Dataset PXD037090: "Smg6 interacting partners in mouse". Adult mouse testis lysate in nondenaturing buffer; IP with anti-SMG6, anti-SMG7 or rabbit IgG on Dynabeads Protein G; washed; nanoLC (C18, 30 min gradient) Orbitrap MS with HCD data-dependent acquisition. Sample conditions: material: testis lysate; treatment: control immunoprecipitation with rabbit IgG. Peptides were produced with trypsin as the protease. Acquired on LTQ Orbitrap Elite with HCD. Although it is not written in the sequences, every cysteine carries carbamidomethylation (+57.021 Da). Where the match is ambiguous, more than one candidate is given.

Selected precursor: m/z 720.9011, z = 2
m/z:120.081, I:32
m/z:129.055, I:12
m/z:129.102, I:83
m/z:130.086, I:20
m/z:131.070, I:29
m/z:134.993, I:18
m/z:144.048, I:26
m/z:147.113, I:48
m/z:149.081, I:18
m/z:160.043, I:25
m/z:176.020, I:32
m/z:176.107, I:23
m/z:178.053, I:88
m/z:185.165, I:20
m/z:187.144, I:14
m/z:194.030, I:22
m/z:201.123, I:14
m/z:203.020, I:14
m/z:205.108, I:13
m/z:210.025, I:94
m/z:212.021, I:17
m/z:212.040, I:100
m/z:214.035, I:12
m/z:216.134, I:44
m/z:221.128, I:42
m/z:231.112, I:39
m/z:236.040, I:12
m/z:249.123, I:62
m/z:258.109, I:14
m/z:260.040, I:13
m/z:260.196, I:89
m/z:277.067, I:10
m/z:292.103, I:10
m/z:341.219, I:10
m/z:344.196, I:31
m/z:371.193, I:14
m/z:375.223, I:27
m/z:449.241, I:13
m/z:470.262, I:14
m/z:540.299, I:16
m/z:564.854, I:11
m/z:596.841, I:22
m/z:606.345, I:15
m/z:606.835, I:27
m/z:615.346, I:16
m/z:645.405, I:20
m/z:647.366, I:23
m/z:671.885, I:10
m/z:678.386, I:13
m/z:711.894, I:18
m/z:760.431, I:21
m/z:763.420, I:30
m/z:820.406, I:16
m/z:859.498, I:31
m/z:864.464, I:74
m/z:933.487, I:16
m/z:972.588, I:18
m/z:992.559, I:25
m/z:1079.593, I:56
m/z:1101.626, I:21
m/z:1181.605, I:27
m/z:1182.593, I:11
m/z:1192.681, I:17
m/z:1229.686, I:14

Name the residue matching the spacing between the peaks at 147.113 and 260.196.
Taking the difference yields 113.083, in agreement with leucine or isoleucine (L/I), residue mass 113.084.

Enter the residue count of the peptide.
The peptide has 13 residues.

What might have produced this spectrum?
FTISKTSTTVDLK
Match probability: 0.99

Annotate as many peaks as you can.
F immonium 120.081
y1-H2O 129.102
y1-NH3 130.086
y1 147.113
int(IS) 201.123
int(SK) 216.134
a2 221.128
b2-H2O 231.112
b2 249.123
y2 260.196
b3-H2O 344.196
y3 375.223
b4 449.241
y10^2 540.299
y11^2 596.841
y12^2 647.366
b6 678.386
parent-H2O^2 711.894
y7 763.420
y8 864.464
y9 992.559
y10 1079.593
b11 1181.605
y11 1192.681

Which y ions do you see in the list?
y1, y2, y3, y7, y8, y9, y10, y11 and y12.

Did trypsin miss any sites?
No cut occurred after K5, so the count is 1.

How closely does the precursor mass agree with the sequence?
The mass error is +0.3 ppm, as the calculated m/z is 720.9009.